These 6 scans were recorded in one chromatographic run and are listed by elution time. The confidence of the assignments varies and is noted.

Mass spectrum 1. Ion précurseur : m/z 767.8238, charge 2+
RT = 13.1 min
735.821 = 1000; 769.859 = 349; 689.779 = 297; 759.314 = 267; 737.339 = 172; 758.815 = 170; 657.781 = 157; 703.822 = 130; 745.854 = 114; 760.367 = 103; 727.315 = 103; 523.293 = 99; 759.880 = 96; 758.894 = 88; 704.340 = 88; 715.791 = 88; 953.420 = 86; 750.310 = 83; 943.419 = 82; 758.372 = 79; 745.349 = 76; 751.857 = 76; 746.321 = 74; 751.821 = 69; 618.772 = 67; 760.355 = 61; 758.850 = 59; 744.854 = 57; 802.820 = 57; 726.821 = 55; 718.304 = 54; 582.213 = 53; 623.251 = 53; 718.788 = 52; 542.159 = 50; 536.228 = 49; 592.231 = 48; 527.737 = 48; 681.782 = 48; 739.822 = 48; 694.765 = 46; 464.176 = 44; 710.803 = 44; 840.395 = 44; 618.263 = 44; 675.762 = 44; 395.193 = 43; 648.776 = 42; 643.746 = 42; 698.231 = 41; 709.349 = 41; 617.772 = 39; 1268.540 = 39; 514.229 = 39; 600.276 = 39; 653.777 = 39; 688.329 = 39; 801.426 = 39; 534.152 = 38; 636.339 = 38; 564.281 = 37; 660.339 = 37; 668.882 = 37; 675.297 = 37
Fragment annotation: parent-NH3++ (759.31), parent-H2O++ (758.82), b11++ (694.77), y11++ (710.80)
Match: NEEYQGYDM[Oxidation]KNK (0.60)

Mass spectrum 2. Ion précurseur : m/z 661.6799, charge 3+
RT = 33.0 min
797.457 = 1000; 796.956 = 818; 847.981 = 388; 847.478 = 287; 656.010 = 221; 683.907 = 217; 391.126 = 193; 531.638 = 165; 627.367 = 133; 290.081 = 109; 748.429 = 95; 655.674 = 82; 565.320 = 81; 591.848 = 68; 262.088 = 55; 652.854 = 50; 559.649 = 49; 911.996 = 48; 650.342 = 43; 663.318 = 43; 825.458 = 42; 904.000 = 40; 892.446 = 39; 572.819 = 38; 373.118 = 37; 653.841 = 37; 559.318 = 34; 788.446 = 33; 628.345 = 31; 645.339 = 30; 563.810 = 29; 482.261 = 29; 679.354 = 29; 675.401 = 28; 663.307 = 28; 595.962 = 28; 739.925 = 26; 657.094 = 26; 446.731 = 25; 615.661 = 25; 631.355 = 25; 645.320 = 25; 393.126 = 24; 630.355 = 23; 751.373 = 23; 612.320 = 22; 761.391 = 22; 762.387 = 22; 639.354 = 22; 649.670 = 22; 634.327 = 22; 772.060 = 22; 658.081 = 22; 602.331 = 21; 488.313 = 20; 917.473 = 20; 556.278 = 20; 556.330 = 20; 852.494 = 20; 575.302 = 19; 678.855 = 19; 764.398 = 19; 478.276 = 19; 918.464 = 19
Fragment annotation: y14++ 13C (797.46), y14++ (796.96), y15++ 13C (847.98), y15++ (847.48), parent-NH3+++ (656.01), y12++ (683.91), b3 (391.13), y14+++ (531.64), y11++ (627.37), b2 (290.08), y13++ (748.43), parent-H2O+++ (655.67), y15+++ (565.32), y10++ (591.85), a2 (262.09), y16++ (912.00), b3-H2O (373.12), y14-NH3++ (788.45), internal PELAA (482.26), y12-NH3++ (675.40), y9++ (556.33), y7-NH3 (852.49)
Match: C[Carbamidomethyl]ETPELAAEITVQPIRR (0.99)
Calculated monoisotopic mass: 1982.0255 Da

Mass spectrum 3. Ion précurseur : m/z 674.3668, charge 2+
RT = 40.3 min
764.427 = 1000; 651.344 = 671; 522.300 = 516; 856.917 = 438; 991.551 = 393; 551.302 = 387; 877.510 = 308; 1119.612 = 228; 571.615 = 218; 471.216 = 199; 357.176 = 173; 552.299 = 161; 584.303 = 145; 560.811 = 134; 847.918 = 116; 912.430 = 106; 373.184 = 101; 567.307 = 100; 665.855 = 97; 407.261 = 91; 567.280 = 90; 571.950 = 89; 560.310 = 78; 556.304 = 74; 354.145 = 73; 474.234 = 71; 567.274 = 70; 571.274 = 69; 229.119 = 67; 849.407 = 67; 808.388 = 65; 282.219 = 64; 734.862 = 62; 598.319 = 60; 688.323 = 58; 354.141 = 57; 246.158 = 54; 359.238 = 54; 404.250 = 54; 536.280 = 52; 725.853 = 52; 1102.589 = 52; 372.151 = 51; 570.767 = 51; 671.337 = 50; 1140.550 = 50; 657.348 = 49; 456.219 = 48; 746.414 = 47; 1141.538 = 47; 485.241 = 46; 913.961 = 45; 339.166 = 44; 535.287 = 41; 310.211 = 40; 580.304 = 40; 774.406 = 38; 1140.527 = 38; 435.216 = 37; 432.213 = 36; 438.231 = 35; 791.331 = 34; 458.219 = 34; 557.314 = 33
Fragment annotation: y6 (764.43), y5 (651.34), y4 (522.30), y8 (991.55), y9-H2O++ (551.30), y7 (877.51), y9 (1119.61), b4 (471.22), b3 (357.18), b5 (584.30), parent-NH3++ (665.86), b5-NH3 (567.28), y9++ (560.31), a5 (556.30), b2 (229.12), internal EQN-H2O (354.14), y2 (246.16), y3 (359.24), b9 (1102.59), internal EQN (372.15), y6-H2O (746.41), b3-H2O (339.17)
Match: VEQNLLEYIAR (0.99)
Calculated monoisotopic mass: 1346.7194 Da

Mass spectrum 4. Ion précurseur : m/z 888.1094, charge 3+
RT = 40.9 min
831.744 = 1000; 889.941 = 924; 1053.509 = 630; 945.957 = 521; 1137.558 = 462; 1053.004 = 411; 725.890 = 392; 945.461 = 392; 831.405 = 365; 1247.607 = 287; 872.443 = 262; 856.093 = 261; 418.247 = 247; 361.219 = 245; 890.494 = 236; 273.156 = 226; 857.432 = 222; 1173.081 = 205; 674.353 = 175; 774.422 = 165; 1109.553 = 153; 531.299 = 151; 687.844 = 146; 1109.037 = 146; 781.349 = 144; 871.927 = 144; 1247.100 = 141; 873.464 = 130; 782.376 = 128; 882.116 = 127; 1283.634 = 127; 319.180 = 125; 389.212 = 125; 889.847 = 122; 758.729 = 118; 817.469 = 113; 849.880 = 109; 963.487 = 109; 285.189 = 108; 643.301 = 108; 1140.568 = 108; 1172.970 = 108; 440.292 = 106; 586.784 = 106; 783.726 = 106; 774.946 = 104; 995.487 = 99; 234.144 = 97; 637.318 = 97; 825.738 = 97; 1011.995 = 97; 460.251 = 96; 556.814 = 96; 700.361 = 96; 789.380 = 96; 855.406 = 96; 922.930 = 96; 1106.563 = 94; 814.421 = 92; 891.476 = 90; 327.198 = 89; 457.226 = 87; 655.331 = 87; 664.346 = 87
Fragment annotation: y22+++ 13C (831.74), y16++ 13C (945.96), y20++ (1137.56), y16++ (945.46), y22+++ (831.41), b12-H2O (1247.61), y21++ (1173.08), b7 (674.35), y19++ (1109.04), y15++ (871.93), parent-H2O+++ (882.12), y11-NH3 (1283.63), b4 (389.21), y10++ (586.78), y2 (234.14)
Match: VAFAGLDVFESEPKPEMAILM[Oxidation]HSK (0.50); else VAFAGLDVFESEPKPEM[Oxidation]AILMHSK (0.40)

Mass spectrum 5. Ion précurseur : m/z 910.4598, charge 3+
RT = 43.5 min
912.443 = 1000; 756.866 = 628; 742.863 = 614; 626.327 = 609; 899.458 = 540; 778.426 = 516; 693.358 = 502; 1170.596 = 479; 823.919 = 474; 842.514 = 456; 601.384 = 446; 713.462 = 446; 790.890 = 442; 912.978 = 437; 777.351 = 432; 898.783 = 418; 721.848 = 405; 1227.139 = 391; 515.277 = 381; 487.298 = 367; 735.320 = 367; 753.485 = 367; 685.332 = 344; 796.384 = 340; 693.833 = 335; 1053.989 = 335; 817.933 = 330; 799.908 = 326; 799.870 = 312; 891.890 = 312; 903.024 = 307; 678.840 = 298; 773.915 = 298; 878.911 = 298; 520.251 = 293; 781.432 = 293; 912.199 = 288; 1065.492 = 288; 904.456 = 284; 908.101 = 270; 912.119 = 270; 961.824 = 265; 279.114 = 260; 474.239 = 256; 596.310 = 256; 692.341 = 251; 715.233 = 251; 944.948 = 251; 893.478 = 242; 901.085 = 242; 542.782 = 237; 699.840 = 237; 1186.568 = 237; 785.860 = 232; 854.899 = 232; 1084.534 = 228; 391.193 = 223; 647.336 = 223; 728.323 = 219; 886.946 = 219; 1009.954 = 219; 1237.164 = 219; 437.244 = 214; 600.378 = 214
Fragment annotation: b11++ (626.33), y15++ (823.92), y7 (842.51), y6 (713.46), b14-H2O++ (790.89), y4 (487.30), b14++ (799.87), b19++ (1065.49), parent-H2O+++ (904.46), b3 (391.19), y5 (600.38)
Match: NYIEEAIHIPAMESTTSELIQAIR (0.90)
Calculated monoisotopic mass: 2728.3742 Da

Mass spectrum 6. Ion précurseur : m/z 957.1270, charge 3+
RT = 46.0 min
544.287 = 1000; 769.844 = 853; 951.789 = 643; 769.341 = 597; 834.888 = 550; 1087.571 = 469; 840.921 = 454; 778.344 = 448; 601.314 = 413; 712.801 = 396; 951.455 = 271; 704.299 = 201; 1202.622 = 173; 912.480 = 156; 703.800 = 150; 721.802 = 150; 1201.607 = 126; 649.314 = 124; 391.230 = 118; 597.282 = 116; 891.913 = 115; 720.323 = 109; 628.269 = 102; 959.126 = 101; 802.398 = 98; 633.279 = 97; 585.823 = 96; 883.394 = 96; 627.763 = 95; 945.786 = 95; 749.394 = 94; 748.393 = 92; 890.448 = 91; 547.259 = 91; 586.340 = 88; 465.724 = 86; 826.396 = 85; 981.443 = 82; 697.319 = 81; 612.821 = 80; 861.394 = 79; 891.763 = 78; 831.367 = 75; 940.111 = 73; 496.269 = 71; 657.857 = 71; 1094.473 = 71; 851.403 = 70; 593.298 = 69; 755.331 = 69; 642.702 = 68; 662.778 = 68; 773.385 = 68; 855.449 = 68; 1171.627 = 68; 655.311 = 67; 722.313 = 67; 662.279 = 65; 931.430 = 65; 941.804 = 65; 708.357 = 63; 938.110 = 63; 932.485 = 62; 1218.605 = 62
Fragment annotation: parent-NH3+++ 13C (951.79), parent-NH3+++ (951.46), y5 (649.31), y3 (391.23), b7 (720.32), b6 (633.28), y13-NH3++ (749.39), y6 (748.39), b9 (981.44)
Match: IAEGDFSNFGDTTTLLNPEVVEEIMK (0.60)

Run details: The sample originates from Flavobacterium sp. F52. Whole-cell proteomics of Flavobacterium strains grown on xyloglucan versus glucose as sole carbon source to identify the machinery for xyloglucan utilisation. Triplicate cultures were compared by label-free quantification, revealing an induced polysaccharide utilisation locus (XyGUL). Recorded for this sample: material: whole cells; medium: minimal A medium with glucose. The proteins were cleaved with trypsin. Instrument = Orbitrap Fusion.